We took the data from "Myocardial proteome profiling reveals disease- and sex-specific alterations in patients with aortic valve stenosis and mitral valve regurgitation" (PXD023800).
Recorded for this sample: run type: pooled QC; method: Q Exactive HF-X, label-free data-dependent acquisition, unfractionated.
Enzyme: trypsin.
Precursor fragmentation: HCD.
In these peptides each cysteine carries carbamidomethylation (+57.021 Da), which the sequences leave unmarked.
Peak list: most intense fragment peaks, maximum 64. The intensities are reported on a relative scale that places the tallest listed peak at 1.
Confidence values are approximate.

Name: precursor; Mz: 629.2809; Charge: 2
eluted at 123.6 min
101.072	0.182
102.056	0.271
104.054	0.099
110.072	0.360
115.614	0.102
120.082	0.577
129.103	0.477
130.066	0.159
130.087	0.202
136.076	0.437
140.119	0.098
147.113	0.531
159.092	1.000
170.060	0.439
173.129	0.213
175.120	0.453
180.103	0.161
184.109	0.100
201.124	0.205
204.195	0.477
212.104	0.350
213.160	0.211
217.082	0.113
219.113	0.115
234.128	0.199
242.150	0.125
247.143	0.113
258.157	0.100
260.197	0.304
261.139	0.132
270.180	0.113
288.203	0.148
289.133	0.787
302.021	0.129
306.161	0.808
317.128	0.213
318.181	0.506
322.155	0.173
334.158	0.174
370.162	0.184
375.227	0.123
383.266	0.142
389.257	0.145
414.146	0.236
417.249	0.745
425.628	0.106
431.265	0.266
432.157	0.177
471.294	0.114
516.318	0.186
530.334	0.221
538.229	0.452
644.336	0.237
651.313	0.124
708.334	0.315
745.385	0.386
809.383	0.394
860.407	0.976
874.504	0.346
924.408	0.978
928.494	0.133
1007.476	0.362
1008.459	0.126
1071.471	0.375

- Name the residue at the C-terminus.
  It is arginine (R).

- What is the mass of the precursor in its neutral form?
  Subtract 1.00728 from the m/z and multiply the result by 2: 1256.547 Da.

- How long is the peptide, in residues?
  Peptide length = 10 residues.

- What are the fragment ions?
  [(175.120, "y1+"), (322.155, "y2+"), (538.229, "y4+"), (651.313, "y5+"), (708.334, "y6+"), (809.383, "y7+"), (924.408, "y8+"), (1071.471, "y9+"), (334.158, "b2+"), (258.157, "y2-CH4SO+"), (644.336, "y6-CH4SO+"), (745.385, "y7-CH4SO+"), (860.407, "y8-CH4SO+"), (1007.476, "y9-CH4SO+"), (306.161, "a2+"), (102.056, "E immonium"), (104.054, "M immonium"), (120.082, "F immonium"), (159.092, "W immonium")]

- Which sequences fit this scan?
  WFDTGLSEM[Oxidation]R
Conf.: firm

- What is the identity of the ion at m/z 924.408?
  m/z 924.408 corresponds to y8+, i.e. the last 8 residues (DTGLSEMR), charge 1+.

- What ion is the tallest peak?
  At m/z 159.092: W immonium, corresponding to the immonium ion of tryptophan.

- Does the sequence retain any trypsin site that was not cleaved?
  No missed sites.